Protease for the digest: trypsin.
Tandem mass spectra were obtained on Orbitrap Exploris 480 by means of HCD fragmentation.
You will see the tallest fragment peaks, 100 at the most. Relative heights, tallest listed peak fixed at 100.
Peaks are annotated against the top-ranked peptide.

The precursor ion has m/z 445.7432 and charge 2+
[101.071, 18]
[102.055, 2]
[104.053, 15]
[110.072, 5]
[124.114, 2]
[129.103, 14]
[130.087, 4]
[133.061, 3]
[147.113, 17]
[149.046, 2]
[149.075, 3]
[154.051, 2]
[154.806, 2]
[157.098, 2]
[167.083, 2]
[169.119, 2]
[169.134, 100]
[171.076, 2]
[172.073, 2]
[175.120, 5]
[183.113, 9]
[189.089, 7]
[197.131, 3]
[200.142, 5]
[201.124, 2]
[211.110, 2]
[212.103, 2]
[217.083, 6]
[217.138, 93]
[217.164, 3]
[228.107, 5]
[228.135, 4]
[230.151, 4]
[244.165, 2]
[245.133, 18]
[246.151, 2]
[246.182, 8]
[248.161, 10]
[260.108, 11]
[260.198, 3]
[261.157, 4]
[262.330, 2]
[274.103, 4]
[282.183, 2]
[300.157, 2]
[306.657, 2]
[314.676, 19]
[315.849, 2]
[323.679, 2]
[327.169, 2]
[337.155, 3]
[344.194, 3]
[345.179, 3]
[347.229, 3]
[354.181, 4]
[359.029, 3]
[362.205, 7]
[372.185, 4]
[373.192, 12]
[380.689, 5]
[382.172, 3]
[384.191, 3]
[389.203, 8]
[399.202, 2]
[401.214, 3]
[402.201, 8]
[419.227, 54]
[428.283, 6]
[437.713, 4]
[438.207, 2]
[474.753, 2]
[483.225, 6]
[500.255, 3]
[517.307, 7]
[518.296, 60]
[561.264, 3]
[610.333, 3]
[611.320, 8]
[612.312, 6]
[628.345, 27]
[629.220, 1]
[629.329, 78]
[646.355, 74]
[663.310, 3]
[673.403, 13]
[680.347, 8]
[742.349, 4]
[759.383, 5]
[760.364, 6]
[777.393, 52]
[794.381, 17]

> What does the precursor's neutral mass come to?
Take the m/z, subtract 1.00728, multiply what remains by 2, and you get 889.472 Da.

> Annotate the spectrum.
147.113 = y1 +K; 248.161 = y2 +T; 362.205 = y3 +N; 419.227 = y4 +G; 518.296 = y5 +V; 646.355 = y6 +Q; 323.679 = y6++; 777.393 = y7 +M; 389.203 = y7++; 245.133 = b2 +LM; 373.192 = b3 +Q; 129.103 = y1-H2O; 130.087 = y1-NH3; 230.151 = y2-H2O; 344.194 = y3-H2O; 345.179 = y3-NH3; 401.214 = y4-H2O; 402.201 = y4-NH3; 628.345 = y6-H2O; 629.329 = y6-NH3; 314.676 = y6-H2O++; 759.383 = y7-H2O; 760.364 = y7-NH3; 380.689 = y7-NH3++; 217.138 = a2; 157.098 = internal VG; 172.073 = internal GN; 200.142 = internal QV-CO; 228.135 = internal QV; 260.108 = internal MQ; 399.202 = internal QVGN; 101.071 = imm. Q; 104.053 = imm. M

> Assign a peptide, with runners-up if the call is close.
LMQVGNTK
Conf.: very high, 99%

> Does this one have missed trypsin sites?
Missed cleavages: none.

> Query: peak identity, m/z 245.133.
That's b2 at m/z 245.133, in other words the first 2 residues (LM), charge 1+.

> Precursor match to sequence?
The m/z calculates to 445.7418, so the error is +3.0 ppm.